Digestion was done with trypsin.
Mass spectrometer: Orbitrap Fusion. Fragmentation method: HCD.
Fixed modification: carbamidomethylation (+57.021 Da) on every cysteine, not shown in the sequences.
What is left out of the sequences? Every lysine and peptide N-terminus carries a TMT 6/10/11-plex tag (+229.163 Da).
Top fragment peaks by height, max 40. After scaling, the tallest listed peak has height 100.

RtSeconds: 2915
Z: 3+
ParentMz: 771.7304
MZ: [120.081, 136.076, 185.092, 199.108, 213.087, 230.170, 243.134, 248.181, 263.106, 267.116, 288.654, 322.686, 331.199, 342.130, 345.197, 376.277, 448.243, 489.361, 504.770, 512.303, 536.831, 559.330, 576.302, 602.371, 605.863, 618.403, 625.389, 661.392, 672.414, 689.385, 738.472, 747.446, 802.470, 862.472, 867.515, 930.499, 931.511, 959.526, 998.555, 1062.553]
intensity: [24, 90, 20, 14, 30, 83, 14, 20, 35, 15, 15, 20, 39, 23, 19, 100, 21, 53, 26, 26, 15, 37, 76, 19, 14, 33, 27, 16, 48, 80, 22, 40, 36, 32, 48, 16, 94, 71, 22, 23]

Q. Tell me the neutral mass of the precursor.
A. It comes to 2312.169 Da, via (m/z − 1.00728) × 3.

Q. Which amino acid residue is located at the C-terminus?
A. Lysine, symbol K.

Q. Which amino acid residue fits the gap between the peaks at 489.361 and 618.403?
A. Gap 129.042: glutamate (E), residue mass 129.043.

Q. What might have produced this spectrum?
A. AM(+15.99)QIIEMYEPDEELK
Probability correct: 0.99

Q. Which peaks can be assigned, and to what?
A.
136.076,Imm-Y
185.092,int. PD-28
213.087,int. PD
230.170,tag ion
243.134,int. IE
342.130,int. EPD
376.277,y1
448.243,b2
489.361,y2
512.303,b3-64
576.302,b3
618.403,y3
625.389,b4-64
661.392,a4
689.385,b4
738.472,b5-64
747.446,y4
802.470,b5
862.472,y5
867.515,b6-64
931.511,b6
959.526,y6
998.555,b7-64
1062.553,b7

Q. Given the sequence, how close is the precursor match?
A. Calculated m/z 771.7301 implies an error of +0.3 ppm.